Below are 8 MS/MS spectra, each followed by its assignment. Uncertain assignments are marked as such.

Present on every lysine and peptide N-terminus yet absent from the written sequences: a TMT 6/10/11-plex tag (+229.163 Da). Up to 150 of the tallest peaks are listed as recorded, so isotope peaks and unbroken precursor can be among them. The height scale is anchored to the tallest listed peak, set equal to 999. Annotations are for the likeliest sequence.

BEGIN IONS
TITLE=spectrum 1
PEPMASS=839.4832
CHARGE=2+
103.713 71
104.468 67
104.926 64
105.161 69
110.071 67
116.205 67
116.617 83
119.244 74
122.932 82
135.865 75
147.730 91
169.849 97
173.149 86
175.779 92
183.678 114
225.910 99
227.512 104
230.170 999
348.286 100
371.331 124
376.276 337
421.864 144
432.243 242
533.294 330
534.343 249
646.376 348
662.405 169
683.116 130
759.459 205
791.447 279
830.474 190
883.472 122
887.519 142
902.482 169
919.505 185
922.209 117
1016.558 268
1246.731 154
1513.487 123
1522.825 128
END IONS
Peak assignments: none made
Assignment: not identified

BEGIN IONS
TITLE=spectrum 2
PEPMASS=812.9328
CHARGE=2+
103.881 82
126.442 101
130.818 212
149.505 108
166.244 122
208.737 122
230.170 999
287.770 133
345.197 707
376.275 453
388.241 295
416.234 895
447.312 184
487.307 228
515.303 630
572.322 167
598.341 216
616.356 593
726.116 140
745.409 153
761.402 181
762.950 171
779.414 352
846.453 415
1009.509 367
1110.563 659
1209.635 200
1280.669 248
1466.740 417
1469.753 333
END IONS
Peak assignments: none made
Assignment: none found

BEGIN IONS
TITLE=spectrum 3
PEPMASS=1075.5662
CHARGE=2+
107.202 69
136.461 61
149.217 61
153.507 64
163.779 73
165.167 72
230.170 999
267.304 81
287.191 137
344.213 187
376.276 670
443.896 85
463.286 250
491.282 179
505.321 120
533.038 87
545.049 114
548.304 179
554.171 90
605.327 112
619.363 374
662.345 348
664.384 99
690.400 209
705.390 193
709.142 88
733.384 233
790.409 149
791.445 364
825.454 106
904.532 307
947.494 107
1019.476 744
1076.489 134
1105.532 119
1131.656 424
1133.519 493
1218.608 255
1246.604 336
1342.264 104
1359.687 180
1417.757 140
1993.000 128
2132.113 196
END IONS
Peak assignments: none made
Assignment: unknown

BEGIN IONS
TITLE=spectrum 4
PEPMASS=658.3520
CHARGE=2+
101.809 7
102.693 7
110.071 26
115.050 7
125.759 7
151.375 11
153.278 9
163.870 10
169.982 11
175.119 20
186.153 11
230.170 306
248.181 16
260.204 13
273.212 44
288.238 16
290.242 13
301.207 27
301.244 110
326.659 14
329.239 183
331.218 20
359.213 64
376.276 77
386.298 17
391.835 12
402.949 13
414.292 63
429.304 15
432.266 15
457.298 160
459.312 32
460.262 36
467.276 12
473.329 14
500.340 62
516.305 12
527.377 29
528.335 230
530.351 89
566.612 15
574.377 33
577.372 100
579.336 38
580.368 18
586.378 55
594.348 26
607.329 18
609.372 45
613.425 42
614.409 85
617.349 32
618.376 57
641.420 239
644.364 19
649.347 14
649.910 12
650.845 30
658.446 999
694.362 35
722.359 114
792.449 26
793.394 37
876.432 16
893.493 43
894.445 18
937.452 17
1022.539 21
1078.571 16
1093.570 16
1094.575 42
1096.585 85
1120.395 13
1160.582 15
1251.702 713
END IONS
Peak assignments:
y1 +K 376.276
y3 +AM(+15.99) 594.348
b1 +E 359.213
b2 +T 460.262
b3 +F 607.329
b4 +D 722.359
b5 +A 793.394
y2-CH4SO 459.312
y3-CH4SO 530.351
y5-CH4SO 792.449
y6-CH4SO 893.493
b6-CH4SO 876.432
a1 331.218
a2 432.266
a3 579.336
a4 694.362
p-H2O++ 649.347
whole tag 230.170
Assignment: ETFDAM(+15.99)K (confidence 0.75)

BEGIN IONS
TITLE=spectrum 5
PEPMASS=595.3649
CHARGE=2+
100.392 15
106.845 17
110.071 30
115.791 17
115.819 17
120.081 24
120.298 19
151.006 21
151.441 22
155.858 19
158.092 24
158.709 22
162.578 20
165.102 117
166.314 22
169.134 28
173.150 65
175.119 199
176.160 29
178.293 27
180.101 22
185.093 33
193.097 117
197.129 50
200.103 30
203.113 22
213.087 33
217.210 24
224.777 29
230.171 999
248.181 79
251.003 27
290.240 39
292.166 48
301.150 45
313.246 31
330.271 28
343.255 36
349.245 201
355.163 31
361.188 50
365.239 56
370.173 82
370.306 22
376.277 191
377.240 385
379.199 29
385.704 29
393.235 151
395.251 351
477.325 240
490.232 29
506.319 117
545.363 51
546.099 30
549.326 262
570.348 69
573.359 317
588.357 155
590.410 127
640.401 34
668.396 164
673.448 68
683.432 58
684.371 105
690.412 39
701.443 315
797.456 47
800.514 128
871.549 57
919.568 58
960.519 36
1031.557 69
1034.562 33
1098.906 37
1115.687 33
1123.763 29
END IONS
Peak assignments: none made
Assignment: not identified

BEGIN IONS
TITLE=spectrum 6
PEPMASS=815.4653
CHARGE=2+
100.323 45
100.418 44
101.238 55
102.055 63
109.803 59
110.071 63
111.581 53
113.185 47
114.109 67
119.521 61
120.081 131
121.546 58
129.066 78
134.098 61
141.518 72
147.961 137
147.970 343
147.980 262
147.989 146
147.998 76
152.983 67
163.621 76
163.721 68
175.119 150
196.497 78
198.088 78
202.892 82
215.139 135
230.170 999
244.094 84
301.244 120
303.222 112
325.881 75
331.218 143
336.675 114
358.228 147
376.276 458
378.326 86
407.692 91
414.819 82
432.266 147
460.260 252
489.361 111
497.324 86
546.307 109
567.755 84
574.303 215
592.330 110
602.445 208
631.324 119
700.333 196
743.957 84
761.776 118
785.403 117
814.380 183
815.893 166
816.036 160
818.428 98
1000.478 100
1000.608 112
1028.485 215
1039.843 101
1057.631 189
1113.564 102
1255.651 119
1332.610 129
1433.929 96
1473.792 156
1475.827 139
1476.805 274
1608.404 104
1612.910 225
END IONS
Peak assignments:
y1 +K 376.276
y2 +L 489.361
y3 +L 602.445
b1 +T 331.218
b2 +E 460.260
b3 +N 574.303
b4 +G 631.324
b6 +PG 785.403
b8 +QD 1028.485
a1 303.222
a2 432.266
a3 546.307
imm E 102.055
whole tag 230.170
Assignment: TENGPGQDLLK (confidence 0.98)

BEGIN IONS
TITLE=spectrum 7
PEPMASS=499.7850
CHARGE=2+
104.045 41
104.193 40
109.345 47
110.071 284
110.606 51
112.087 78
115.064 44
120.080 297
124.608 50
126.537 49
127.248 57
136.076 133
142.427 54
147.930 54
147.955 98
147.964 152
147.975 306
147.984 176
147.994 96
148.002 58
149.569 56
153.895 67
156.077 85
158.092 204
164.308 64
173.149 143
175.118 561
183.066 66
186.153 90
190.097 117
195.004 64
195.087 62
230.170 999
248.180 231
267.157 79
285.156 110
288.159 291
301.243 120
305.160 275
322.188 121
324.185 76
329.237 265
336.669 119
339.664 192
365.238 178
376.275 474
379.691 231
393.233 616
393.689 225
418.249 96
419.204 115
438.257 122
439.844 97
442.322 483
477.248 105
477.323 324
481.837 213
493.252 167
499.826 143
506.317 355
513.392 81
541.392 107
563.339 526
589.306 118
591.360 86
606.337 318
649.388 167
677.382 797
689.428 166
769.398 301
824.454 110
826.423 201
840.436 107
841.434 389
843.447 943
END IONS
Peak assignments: none made
Assignment: not identified

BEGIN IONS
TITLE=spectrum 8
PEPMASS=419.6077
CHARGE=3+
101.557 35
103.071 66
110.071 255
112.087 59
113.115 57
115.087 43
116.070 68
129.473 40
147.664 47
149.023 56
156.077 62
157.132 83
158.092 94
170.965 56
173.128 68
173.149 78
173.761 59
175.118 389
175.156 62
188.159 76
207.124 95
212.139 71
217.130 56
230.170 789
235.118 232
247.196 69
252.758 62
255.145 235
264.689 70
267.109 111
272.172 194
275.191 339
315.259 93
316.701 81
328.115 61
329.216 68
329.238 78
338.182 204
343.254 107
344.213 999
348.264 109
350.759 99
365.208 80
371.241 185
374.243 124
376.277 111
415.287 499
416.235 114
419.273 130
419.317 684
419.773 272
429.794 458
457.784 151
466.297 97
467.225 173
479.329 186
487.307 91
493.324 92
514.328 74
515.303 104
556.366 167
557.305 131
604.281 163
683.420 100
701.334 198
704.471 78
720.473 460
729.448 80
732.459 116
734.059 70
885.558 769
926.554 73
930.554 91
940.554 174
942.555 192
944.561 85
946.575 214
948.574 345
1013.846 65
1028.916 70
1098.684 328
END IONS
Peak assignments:
y1 +R 175.118
y2 +P 272.172
y3 +V 371.241
y5 +GE 557.305
y6++ +K 457.784
b1 +I 343.254
b2++ +K 350.759
b5++ +GEV 493.324
y1-NH3 158.092
y2-NH3 255.145
a1 315.259
imm R-NH3 112.087
whole tag 230.170
Assignment: IKGEVPR (confidence 0.75)

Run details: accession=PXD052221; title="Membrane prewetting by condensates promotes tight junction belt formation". organism=Canis lupus familiaris. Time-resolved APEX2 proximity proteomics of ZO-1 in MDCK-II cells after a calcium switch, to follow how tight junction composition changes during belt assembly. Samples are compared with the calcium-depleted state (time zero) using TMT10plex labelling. The digesting enzyme was trypsin. Instrument: Orbitrap Fusion Lumos.